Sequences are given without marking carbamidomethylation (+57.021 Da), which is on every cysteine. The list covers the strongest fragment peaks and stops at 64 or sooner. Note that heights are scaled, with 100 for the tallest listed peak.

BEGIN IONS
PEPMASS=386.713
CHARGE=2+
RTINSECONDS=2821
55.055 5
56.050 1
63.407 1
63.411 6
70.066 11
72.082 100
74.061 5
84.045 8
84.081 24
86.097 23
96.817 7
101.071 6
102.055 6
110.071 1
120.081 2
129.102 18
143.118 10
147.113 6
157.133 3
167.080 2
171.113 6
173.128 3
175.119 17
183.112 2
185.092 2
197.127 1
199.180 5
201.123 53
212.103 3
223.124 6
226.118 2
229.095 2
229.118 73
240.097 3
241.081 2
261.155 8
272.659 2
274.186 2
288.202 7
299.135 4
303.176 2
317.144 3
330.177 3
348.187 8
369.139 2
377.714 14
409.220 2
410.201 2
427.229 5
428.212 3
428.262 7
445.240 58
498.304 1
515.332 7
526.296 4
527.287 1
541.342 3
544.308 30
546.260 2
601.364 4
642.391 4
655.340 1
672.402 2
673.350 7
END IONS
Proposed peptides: {"VEVPSNK": "secure, 99%"}
PTMs: none | Chemical formula: C33H57N9O12 | Monoisotopic mass: 771.4127 Da | Matched intensity: 71% | Bonds covered: 6 of 6 | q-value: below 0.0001 | Precursor neutral mass: 771.411 Da | Order not shown by the fragments: none
Identified fragments: 147.113 y1 +K, 261.155 y2 +N, 348.187 y3 +S, 445.240 y4 +P, 223.124 y4^2, 544.308 y5 +V, 272.659 y5^2, 673.350 y6 +E, 229.118 b2 +VE, 129.102 y1-H2O, 330.177 y3-H2O, 427.229 y4-H2O, 428.212 y4-NH3, 526.296 y5-H2O, 527.287 y5-NH3, 655.340 y6-H2O, 201.123 a2, 167.080 internal PS-H2O, 185.092 internal PS, 197.127 internal VP, 299.135 internal PSN, 70.066 imm(P), 72.082 imm(V), 84.045 imm(E-H2O), 84.081 imm(K-NH3), 102.055 imm(E)

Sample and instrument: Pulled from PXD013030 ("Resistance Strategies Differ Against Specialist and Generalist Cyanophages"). Peptides were produced with trypsin as the protease. The instrument was Q Exactive, and the fragmentation method was HCD.